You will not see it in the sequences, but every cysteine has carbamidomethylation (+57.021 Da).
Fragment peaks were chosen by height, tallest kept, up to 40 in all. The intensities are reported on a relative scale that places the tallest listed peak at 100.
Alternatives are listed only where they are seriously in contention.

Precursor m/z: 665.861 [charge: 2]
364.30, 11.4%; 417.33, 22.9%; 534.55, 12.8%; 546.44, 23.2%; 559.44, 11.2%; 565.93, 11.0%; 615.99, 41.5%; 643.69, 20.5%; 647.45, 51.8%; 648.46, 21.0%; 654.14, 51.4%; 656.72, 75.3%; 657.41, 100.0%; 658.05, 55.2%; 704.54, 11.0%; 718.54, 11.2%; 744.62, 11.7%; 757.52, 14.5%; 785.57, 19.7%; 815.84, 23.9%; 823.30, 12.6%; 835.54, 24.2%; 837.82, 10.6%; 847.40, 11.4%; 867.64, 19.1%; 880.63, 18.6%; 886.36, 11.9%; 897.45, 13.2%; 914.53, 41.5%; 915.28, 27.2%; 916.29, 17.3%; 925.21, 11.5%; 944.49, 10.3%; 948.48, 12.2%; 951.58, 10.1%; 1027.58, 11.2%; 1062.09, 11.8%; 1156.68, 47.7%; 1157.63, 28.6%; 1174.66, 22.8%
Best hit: RLLLCEELER
Reliability: near certain
Mods: only the fixed ones
Molecular formula: C56H99N17O18S
Theoretical neutral mass: 1329.7075 Da
Matched intensity: 35%
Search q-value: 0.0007
Protein: BTB/POZ domain-containing protein KCTD3 (KCTD3, Q9Y597)
Protein positions: 108-117
Taxon: Homo sapiens
Precursor neutral mass: 1329.707 Da
Fragment ions:
656.72 → prec-H2O++
1156.68 → b9
914.53 → b7
1157.63 → b9 13C
835.54 → y6
546.44 → y4
417.33 → y3
1174.66 → y9
785.57 → b6
757.52 → a6
948.48 → y7
1027.58 → b8

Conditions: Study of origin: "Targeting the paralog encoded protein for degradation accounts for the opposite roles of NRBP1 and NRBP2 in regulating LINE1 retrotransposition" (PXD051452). The origin of the sample is Homo sapiens. Protein cleavage by trypsin. Fragment m/z values are accurate only to about 0.5.